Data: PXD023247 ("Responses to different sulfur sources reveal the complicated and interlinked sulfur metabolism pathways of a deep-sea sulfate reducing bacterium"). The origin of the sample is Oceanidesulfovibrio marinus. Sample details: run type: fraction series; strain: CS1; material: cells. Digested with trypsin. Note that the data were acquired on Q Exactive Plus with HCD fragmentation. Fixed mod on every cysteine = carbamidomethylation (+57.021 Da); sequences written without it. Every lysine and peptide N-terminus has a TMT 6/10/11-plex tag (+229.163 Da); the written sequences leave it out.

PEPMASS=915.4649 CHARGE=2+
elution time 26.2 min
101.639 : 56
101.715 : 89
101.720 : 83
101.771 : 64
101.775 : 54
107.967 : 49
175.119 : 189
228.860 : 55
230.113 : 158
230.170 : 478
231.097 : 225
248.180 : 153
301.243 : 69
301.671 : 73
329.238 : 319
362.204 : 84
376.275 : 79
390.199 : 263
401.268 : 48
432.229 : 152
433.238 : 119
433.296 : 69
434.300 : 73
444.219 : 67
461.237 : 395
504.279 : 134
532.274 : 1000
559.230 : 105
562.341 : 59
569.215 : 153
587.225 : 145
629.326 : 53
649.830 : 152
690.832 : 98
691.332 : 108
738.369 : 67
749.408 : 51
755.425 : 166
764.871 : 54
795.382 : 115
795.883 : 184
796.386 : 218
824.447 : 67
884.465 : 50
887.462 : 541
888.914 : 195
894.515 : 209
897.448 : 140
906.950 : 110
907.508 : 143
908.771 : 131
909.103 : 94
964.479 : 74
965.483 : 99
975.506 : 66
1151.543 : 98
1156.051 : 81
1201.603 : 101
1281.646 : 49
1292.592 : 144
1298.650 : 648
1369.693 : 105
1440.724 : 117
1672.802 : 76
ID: CAAPPENNVTVAAMR
How sure: probable, 90%
Modifications: only the fixed ones
Chemical formula: C73[13C]4H129N22[15N]O24S2
Theoretical neutral mass: 1828.9127 Da
Share of listed intensity explained: 42%
Precursor neutral mass: 1828.915 Da
Order taken from the database: P5-E6, N7-M14
Peak identities:
175.119  y1
975.506  y9
1201.603  y11
1298.650  y12
649.830  y12(2+)
1369.693  y13
1440.724  y14
390.199  b1
461.237  b2
532.274  b3
629.326  b4
362.204  a1
433.238  a2
504.279  a3
906.950  precursor-17(2+)
230.170  whole tag